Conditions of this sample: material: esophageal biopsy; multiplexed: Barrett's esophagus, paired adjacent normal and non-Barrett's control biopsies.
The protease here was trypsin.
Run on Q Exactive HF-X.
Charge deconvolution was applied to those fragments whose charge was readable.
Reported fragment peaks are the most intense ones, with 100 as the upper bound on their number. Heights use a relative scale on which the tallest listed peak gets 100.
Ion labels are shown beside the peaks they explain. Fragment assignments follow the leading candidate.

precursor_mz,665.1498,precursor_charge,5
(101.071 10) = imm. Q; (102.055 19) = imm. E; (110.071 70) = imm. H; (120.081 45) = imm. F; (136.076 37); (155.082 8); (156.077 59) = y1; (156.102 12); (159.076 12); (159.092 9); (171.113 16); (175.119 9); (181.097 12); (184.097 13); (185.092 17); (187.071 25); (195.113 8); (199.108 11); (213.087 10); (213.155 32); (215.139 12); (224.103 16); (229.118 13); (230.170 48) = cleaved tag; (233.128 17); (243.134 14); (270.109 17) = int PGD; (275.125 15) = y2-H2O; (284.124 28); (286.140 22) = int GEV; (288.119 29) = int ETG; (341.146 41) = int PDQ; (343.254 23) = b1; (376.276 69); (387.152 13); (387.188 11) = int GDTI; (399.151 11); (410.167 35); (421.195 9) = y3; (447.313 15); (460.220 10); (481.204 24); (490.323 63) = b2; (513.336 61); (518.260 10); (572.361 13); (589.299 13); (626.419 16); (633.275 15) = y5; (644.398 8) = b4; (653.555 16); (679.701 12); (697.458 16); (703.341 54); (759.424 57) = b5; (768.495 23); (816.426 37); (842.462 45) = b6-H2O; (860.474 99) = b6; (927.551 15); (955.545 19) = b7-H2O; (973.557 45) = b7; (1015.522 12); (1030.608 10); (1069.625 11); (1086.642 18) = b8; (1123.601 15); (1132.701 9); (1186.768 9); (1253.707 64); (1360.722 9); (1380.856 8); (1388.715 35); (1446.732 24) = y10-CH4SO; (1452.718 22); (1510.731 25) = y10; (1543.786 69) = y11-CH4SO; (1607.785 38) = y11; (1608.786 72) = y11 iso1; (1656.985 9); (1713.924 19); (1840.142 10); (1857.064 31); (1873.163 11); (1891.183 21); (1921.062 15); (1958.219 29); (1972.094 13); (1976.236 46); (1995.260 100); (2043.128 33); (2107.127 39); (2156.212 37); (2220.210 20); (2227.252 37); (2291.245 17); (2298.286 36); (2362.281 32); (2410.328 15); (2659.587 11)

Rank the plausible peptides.
(tmt)-IFPGDTILETGEVIPPM(ox)K(tmt)EFPDQHH (99%)

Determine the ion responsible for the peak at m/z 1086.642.
The ion at m/z 1086.642 is b8, corresponding to the first 8 residues (IFPGDTIL), charge 1+.

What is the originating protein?
NADH dehydrogenase [ubiquinone] 1 beta subcomplex subunit 6 (NDUFB6, O95139), residues 104 to 128.

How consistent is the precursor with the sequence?
From the calculated m/z, 665.1504, an error of -0.9 ppm follows.